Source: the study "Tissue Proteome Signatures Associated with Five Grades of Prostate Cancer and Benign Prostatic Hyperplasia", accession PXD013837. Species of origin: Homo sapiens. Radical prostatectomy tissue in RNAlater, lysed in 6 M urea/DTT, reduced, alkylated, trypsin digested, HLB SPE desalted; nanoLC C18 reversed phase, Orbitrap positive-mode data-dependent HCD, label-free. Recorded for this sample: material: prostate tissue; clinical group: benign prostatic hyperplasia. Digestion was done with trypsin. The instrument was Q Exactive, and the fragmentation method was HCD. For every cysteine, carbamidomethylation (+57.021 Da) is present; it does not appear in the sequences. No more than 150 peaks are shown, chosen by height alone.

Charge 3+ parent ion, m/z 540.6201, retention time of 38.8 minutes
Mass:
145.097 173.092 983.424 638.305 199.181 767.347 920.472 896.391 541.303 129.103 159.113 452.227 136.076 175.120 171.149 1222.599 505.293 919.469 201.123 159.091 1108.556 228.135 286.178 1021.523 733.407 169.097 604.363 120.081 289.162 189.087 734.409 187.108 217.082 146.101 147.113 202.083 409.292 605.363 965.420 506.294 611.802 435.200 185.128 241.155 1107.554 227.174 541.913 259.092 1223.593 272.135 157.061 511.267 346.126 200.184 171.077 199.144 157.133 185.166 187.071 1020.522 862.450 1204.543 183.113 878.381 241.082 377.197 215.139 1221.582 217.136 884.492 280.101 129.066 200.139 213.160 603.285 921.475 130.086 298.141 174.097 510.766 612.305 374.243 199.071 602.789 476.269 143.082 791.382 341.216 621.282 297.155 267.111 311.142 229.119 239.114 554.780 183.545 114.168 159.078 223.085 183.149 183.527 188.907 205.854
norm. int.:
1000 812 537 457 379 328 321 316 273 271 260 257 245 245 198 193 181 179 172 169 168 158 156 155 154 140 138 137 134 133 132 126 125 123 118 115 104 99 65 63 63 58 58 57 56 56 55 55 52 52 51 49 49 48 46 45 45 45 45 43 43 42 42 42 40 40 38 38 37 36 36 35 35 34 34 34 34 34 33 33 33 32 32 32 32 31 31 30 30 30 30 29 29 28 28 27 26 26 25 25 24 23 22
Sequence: TALINSTGEEVAMRK [high, 99%]
Modifications: none | Calculated monoisotopic mass: 1618.8349 Da | Share of listed intensity explained: 32% | Bonds covered: 11 of 14 | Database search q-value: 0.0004 | Source protein: Prelamin-A/C (LMNA, P02545) | Residues: 528-542 | Stretches of unproven order: T1-A2, A12-R14
Assigned peaks:
m/z 129.103: y1-H2O
m/z 130.086: y1-NH3
m/z 145.097: a2
m/z 146.101: a2 isotope
m/z 147.113: y1
m/z 173.092: b2
m/z 174.097: b2 isotope
m/z 286.178: b3
m/z 505.293: y4
m/z 506.294: y4 isotope
m/z 510.766: y9 2+
m/z 602.789: y11-NH3 2+
m/z 603.285: y11-NH3 2+ isotope
m/z 604.363: y5
m/z 605.363: y5 isotope
m/z 733.407: y6
m/z 734.409: y6 isotope
m/z 862.450: y7
m/z 919.469: y8
m/z 1020.522: y9
m/z 1107.554: y10
m/z 1221.582: y11